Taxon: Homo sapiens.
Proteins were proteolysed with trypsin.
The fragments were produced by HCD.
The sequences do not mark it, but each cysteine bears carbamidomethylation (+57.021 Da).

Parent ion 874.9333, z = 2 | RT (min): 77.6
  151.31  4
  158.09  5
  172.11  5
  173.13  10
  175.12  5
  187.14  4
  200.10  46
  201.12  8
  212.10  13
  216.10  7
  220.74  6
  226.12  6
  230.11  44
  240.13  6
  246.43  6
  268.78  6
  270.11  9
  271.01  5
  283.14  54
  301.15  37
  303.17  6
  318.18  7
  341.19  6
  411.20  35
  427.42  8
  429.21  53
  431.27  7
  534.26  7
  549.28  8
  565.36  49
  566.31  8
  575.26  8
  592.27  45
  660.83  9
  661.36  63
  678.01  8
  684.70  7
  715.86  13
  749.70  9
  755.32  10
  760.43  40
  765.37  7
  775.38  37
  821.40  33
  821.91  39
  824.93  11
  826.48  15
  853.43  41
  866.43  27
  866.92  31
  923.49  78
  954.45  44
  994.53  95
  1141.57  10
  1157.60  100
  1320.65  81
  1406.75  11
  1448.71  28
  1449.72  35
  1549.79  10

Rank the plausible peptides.
- (carb)-GVTQYYAYVTERQK (near certain, 99%)

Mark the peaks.
a2+ 172.11; VT-CO internal 173.13; b2+ 200.10; VT internal 201.12; TQ-H2O internal 212.10; TQ internal 230.11; b3-H2O+ 283.14; b3+ 301.15; b4-H2O+ 411.20; b4+ 429.21; y3+ 431.27; b5-NH3+ 575.26; b5+ 592.27; y10++ 660.83; y5+ 661.36; y11-H2O++ 715.86; b6+ 755.32; y6+ 760.43; y12++ 775.38; y13++ 824.93; parent-NH3++ 866.43; parent-NH3++ isotope 866.92; y7+ 923.49; y8+ 994.53; y9+ 1157.60; y10+ 1320.65; y11+ 1448.71; y11+ isotope 1449.72; y12+ 1549.79